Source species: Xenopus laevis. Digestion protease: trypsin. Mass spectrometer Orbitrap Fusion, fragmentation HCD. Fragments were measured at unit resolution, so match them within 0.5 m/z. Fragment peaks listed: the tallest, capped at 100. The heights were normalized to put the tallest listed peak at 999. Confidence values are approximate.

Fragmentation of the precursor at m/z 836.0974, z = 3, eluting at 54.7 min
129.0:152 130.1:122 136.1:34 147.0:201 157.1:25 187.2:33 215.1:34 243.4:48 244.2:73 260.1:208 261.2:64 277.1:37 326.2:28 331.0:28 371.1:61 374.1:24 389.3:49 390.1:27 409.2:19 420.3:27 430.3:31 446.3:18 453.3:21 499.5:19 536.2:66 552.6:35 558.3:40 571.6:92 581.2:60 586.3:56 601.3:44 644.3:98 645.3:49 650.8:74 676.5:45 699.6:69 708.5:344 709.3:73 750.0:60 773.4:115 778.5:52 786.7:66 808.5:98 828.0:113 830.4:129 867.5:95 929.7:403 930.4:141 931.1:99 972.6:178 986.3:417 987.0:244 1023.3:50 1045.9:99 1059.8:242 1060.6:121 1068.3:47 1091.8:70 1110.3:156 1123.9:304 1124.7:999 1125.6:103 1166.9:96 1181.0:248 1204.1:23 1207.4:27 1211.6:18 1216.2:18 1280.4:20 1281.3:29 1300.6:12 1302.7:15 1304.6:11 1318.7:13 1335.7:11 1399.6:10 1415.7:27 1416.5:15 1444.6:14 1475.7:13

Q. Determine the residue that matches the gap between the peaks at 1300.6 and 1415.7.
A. The observed gap, 115.1, agrees with the residue mass of aspartate (D), 115.0.

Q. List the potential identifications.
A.
  IASRTDELREEDVGTGAGLFEIK, probability 99%

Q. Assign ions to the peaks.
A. 147.0: y1+, 260.1: y2+, 536.2: y4+, 1335.7: y13+, 867.5: y16++, 644.3: b6+, 773.4: b7+, 586.3: b10++, 1300.6: b11+, 650.8: b11++, 1415.7: b12+, 708.5: b12++, 786.7: b14++, 929.7: b18++, 986.3: b19++, 1059.8: b20++, 1123.9: b21++, 1181.0: b22++, 129.0: y1-H2O+, 371.1: y3-H2O+, 828.0: b15-H2O++, 157.1: a2+, 244.2: a3+, 830.4: precursor-H2O+++, 645.3: b6+ isotope, 1416.5: b12+ isotope

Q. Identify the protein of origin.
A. T-complex protein 1 subunit gamma (cct3, P50143), residues 330 to 352; number of other genes with the same peptide: 2.